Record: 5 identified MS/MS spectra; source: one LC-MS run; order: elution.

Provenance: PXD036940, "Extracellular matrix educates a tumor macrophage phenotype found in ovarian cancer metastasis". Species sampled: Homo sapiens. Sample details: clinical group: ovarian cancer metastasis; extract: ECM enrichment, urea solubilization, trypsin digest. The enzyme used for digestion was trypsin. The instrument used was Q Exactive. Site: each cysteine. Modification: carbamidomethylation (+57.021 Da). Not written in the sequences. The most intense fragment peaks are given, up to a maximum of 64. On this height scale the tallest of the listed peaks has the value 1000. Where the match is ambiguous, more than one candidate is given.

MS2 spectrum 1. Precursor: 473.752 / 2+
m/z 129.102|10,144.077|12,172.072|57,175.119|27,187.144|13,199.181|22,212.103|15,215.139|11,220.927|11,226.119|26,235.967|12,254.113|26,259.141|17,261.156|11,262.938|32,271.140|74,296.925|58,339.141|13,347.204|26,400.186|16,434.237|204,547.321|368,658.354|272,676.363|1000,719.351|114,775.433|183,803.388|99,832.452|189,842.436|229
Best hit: NGVELSATR (prob. 0.99)
Mods: none | Calculated monoisotopic mass: 945.4880 Da | Share of listed intensity explained: 79% | Cleavages seen: 7 of 8 | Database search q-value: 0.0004 | Stretches of unproven order: A7-T8
Assigned peaks: a2 144.077; b2 172.072; y1 175.119; b3-NH3 254.113; y2-NH3 259.141; b3 271.140; y3 347.204; b4 400.186; y4 434.237; y5 547.321; y6-H2O 658.354; y6 676.363; y7 775.433; y8 832.452

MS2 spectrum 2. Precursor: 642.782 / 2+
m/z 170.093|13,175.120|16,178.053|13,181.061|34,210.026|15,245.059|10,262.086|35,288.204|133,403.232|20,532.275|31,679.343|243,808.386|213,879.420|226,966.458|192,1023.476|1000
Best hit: NM[+15.9949]GSAEFEDIR (prob. 0.99)
Mods: oxidation on M2 | Calculated monoisotopic mass: 1283.5452 Da | Share of listed intensity explained: 97% | Cleavages seen: 9 of 10 | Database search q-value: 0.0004 | Stretches of unproven order: N1-M2
Assigned peaks: y1 175.120; b2-NH3 245.059; b2 262.086; y2 288.204; y3 403.232; y4 532.275; y5 679.343; y6 808.386; y7 879.420; y8 966.458; y9 1023.476

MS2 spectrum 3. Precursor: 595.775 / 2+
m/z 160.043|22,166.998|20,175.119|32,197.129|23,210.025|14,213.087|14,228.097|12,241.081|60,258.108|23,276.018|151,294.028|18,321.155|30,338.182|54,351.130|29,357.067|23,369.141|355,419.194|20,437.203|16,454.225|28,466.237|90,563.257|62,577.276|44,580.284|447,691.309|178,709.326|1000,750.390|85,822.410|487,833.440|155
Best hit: [-17.0265]-QEQIENQYR (prob. 0.99)
Mods: cyclisation to pyroglutamate on the N-terminus | Calculated monoisotopic mass: 1189.5364 Da | Share of listed intensity explained: 82% | Cleavages seen: 7 of 8 | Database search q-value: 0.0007 | Stretches of unproven order: Q1-E2
Assigned peaks: y1 175.119; a2 213.087; b2 241.081; int EQ 258.108; y2-NH3 321.155; y2 338.182; b3-H2O 351.130; b3 369.141; y3 466.237; y4-NH3 563.257; y4 580.284; y5-H2O 691.309; y5 709.326; y6 822.410

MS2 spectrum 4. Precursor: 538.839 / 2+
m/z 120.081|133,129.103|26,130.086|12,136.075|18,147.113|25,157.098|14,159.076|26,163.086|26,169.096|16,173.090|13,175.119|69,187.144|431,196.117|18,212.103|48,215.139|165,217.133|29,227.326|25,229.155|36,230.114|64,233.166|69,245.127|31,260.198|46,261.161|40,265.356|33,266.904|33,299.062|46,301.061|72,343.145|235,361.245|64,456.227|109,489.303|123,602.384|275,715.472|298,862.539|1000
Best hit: TIFLKDVLK (prob. 0.85)
Mods: none | Calculated monoisotopic mass: 1075.6641 Da | Share of listed intensity explained: 69% | Cleavages seen: 5 of 8 | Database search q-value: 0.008 | Stretches of unproven order: T1-I2, K5-V7
Assigned peaks: immonium F 120.081; y1-H2O 129.103; y1-NH3 130.086; y1 147.113; a2 187.144; b2 215.139; int IF-CO 233.166; y2 260.198; int IF 261.161; y5 602.384; y6 715.472; y7 862.539

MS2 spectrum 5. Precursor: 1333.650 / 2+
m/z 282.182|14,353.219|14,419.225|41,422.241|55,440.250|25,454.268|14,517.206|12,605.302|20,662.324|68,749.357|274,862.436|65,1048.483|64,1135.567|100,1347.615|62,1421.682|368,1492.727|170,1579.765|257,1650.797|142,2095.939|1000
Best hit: VASISLPTSCASAGTQCLISGWGNTK (prob. 0.90)
Mods: only the fixed ones | Calculated monoisotopic mass: 2665.2840 Da | Share of listed intensity explained: 97% | Cleavages seen: 11 of 25 | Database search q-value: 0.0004 | Stretches of unproven order: V1-L6, P7-C10, G14-Q16, C17-L18, G23-K26
Assigned peaks: b4-H2O 353.219; y4 419.225; b5-H2O 440.250; int PTSCA 517.206; y5 605.302; y6 662.324; y7 749.357; y8 862.436; y20++ 1048.483; y10 1135.567; y12-NH3 1347.615; y13 1421.682; y14 1492.727; y15 1579.765; y16 1650.797; y20 2095.939